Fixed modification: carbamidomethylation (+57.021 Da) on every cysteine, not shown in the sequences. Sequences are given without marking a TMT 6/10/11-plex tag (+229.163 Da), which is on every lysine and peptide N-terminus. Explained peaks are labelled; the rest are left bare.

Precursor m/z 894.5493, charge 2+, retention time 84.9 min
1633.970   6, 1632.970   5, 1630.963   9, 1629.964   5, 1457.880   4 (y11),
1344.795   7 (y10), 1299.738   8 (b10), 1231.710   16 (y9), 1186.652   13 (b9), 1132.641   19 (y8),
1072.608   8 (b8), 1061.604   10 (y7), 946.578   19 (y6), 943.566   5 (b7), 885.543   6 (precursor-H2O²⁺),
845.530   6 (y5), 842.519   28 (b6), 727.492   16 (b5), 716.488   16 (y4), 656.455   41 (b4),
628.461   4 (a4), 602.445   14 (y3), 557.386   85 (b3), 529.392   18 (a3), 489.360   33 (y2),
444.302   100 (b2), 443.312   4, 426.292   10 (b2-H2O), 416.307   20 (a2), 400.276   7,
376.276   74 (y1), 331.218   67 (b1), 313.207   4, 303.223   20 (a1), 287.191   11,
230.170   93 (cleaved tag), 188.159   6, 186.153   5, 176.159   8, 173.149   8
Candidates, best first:
1) TLIVADTENLLK: firm, 99%
Formula: C75[13C]8H144N16[15N]2O24
Calculated monoisotopic mass: 1787.0810 Da
Error: +1.7 ppm
Bond coverage: 11 of 11
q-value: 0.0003
Peptide ends: one end was not made by the enzyme
Order not shown by the fragments: none

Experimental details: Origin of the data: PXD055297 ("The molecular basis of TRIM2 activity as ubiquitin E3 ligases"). Organisms in this study: Homo sapiens and Mus musculus. Conditions of this sample: method: TMT isobaric labelling, high pH reversed-phase fractionation, nanoLC-MS/MS DDA; fraction: fraction 3. The peptides come from proteins digested with trypsin. The fragments were produced by HCD.